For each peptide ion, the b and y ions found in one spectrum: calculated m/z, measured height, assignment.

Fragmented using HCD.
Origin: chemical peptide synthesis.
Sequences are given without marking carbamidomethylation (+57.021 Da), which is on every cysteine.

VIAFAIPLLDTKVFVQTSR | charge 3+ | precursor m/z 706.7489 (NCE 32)
175.119  1769 (y1)
213.160  2903 (b2)
284.197  1302 (b3)
491.257  818 (y4)
647.362  1203 (y11++)
737.394  1272 (y6)
752.430  10000 (y13++)
808.972  1213 (y14++)
836.462  1621 (y7)
953.543  1588 (y17++)
1065.605  1133 (y9)
1180.632  1415 (y10)
1293.716  1218 (y11)
1503.853  4263 (y13)

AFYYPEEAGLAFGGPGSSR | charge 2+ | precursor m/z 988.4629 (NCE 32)
175.119  371 (y1)
219.113  5864 (b2)
262.151  309 (y2)
349.183  143 (y3)
382.176  6128 (b3)
406.204  126 (y4)
503.257  1041 (y5)
503.259  1041 (y11++)
545.239  258 (b4)
560.279  1091 (y6)
603.299  43 (y13++)
617.300  3171 (y7)
642.292  51 (b5)
716.347  1785 (y15++)
764.369  3228 (y8)
797.878  647 (y16++)
835.406  3748 (y9)
900.377  62 (b7)
948.490  925 (y10)
971.415  99 (b8)
1005.511  3665 (y11)
1028.436  35 (b9)
1076.548  2749 (y12)
1141.520  42 (b10)
1205.591  1681 (y13)
1334.634  1052 (y14)
1431.686  10000 (y15)
1594.750  661 (y16)
1757.813  149 (y17)

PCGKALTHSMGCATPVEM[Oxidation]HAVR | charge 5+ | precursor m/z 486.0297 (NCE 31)
175.119  783 (y1)
241.645  218 (y4++)
258.091  732 (b2)
274.187  460 (y2)
315.112  145 (b3)
315.163  403 (y5++)
318.160  146 (b9+++)
318.832  1802 (y8+++)
345.224  903 (y3)
379.684  441 (y6++)
380.848  293 (b11+++)
429.219  1187 (y7++)
433.221  495 (b8++)
434.191  296 (b12+++)
443.207  385 (b4)
476.737  1200 (b9++)
477.745  10000 (y8++)
482.283  1361 (y4)
491.553  886 (b14+++)
492.225  397 (y13+++)
514.244  294 (b5)
528.269  717 (y9++)
542.257  542 (b10++)
563.787  223 (y10++)
570.768  1403 (b11++)
627.328  205 (b6)
629.319  578 (y5)
638.299  206 (y17+++)
650.783  2437 (b12++)
672.313  589 (y12++)
686.302  1696 (b13++)
736.826  188 (b14++)
758.361  1470 (y6)
857.430  473 (y7)
954.483  233 (y8)

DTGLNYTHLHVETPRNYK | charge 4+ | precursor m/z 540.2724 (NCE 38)
147.113  6147 (y1)
217.082  6465 (b2)
274.103  1423 (b3)
310.176  652 (y2)
339.190  890 (y5++)
381.868  718 (y9+++)
387.187  602 (b4)
389.714  1255 (y6++)
424.219  1064 (y3)
454.235  703 (y7++)
465.249  980 (y11+++)
498.932  1129 (y12+++)
503.769  1564 (y8++)
553.286  1407 (y13+++)
572.299  7451 (y9++)
591.301  1796 (y14+++)
628.841  3115 (y10++)
677.373  6504 (y5)
697.370  5796 (y11++)
747.894  7812 (y12++)
778.421  5762 (y6)
829.426  3430 (y13++)
886.447  5049 (y14++)
907.463  10000 (y7)
1006.532  8286 (y8)
1015.484  1626 (b9)
1143.591  9751 (y9)
1256.675  3171 (y10)
1393.734  803 (y11)

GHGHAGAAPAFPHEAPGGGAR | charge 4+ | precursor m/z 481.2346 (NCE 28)
175.119  209 (y1)
195.088  1041 (b2)
230.606  528 (b5++)
257.640  1692 (y6++)
259.117  3201 (b6++)
293.159  273 (y7++)
294.635  7207 (b7++)
330.154  6230 (b8++)
360.199  130 (y4)
378.680  328 (b9++)
389.168  1056 (b4)
403.528  501 (b13+++)
414.199  1059 (b10++)
417.220  705 (y5)
421.879  4529 (y13+++)
426.210  1959 (y9++)
445.558  287 (y14+++)
446.543  1184 (b14+++)
460.205  412 (b5)
469.237  188 (y15+++)
470.222  893 (b15+++)
474.736  5098 (y10++)
487.733  759 (b11++)
514.273  4771 (y6)
517.227  651 (b6)
548.270  1348 (y11++)
576.617  785 (y19+++)
583.789  1547 (y12++)
585.310  1962 (y7)
588.264  2111 (b7)
632.315  10000 (y13++)
659.301  2952 (b8)
667.834  1008 (y14++)
703.352  336 (y15++)
704.829  287 (b15++)
714.353  1372 (y8)
731.863  536 (y16++)
827.391  327 (b10)
851.412  496 (y9)
948.465  1641 (y10)

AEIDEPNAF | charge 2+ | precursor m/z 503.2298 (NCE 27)
166.086  10000 (y1)
201.087  3318 (b2)
237.123  2034 (y2)
314.171  526 (b3)
429.198  862 (b4)
448.219  2920 (y4)
558.241  1597 (b5)
655.293  406 (b6)
769.336  1437 (b7)

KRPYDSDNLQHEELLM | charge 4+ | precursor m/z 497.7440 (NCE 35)
150.058  10000 (y1)
263.142  706 (y2)
285.203  536 (b2)
330.677  370 (b5++)
431.706  531 (b7++)
452.221  334 (b11+++)
488.728  431 (b8++)
495.236  1409 (b12+++)
538.250  2025 (b13+++)
545.270  404 (b9++)
609.299  708 (b10++)
660.346  573 (b5)
677.829  1716 (b11++)
742.350  2991 (b12++)
806.871  6328 (b13++)
862.405  621 (b7)
863.413  2100 (b14++)
976.448  246 (b8)
1089.532  265 (b9)
1217.591  706 (b10)